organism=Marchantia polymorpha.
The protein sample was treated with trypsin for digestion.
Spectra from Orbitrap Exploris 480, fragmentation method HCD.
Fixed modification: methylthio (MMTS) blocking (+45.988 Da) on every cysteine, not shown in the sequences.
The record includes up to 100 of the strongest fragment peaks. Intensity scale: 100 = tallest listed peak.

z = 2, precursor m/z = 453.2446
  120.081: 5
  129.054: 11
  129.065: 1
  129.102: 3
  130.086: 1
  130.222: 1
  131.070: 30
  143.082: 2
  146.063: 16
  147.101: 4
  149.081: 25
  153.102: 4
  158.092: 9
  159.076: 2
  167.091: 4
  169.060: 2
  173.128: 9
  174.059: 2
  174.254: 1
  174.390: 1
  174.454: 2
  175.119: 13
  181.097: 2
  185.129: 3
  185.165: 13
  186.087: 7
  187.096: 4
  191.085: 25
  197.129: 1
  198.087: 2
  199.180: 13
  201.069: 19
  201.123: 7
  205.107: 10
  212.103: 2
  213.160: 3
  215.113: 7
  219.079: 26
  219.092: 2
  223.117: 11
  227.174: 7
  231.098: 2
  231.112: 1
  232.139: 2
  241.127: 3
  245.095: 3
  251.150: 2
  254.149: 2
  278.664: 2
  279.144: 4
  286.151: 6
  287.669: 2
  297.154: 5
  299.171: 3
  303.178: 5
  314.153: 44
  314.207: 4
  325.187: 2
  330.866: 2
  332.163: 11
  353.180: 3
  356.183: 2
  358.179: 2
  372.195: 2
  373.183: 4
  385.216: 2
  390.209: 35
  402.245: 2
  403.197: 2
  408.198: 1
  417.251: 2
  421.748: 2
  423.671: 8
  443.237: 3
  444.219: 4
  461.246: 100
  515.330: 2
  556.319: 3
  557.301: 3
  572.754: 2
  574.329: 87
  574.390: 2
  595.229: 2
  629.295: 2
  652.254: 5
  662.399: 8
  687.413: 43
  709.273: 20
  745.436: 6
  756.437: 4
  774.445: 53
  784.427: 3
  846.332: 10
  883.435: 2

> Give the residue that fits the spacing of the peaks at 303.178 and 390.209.
For a gap of 87.031, the match is serine (S), with residue mass 87.032.

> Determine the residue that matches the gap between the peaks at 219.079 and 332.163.
The spacing of 113.084 matches leucine or isoleucine (L/I), whose residue mass is 113.084.

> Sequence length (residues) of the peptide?
9 amino acid residues.

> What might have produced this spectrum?
MSLLASAGR
Estimated confidence: confident
Close rivals: none

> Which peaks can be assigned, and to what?
129.07 (int AG), 158.09 (y1-NH3), 159.08 (int AS), 173.13 (int SL-CO), 175.12 (y1), 185.13 (int LA), 187.10 (y4-NH3^2), 191.09 (a2), 199.18 (int LL-CO), 201.07 (b2-H2O), 201.12 (int SL), 215.11 (y2-NH3), 219.08 (b2), 227.17 (int LL), 232.14 (y2), 278.66 (y6-H2O^2), 286.15 (y3-NH3), 287.67 (y6^2), 303.18 (y3), 314.15 (b3-H2O), 314.21 (int SLL), 332.16 (b3), 372.20 (y4-H2O), 373.18 (y4-NH3), 390.21 (y4), 443.24 (y5-H2O), 444.22 (y5-NH3), 461.25 (y5), 556.32 (y6-H2O), 557.30 (y6-NH3), 574.33 (y6), 687.41 (y7), 756.44 (y8-H2O), 774.45 (y8)

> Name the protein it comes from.
CCHC-type domain-containing protein (AXG93_4452s1030, A0A176VWA8), residues 969 to 977; the same sequence is also encoded elsewhere (other genes: 1).

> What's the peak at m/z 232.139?
m/z 232.139 = y2; the last 2 residues (GR), charge 1+.